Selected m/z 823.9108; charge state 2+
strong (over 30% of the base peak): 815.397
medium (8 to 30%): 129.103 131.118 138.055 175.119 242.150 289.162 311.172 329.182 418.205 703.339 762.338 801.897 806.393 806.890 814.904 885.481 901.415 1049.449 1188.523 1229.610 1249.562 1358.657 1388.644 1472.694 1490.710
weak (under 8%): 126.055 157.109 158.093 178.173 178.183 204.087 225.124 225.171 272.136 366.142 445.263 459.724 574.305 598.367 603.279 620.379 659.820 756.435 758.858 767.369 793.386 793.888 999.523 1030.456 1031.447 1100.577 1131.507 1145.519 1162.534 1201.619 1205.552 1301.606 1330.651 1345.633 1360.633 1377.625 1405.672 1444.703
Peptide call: RLQSIGTENTEENR (prob. 0.99)
Chemical formula: C65H111N23O27
Mass error: +3.1 ppm
Explained intensity: 60%
Bonds covered: 12 of 13
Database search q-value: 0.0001
Stretches of unproven order: G6-T7
Annotation:
y1-H2O: 157.109
y1-NH3: 158.093
y1: 175.119
int LQ: 242.150
y2-NH3: 272.136
y2: 289.162
int LQS-H2O: 311.172
int LQS: 329.182
y3: 418.205
b5: 598.367
b7: 756.435
y6: 762.338
prec-H2O 2+: 814.904
prec-NH3 2+: 815.397
b8: 885.481
b9: 999.523
y9-H2O: 1031.447
y9: 1049.449
b10: 1100.577
y10: 1162.534
a11: 1201.619
b11: 1229.610
y11: 1249.562
b12: 1358.657
y12: 1377.625
a13: 1444.703
b13: 1472.694
y13: 1490.710

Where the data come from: The sample: organism: Mus musculus; material: brain; treatment: hexosaminidase. Proteins were proteolysed with trypsin. The peptide ions were fragmented by HCD; the mass spectrometer was Orbitrap Fusion Lumos.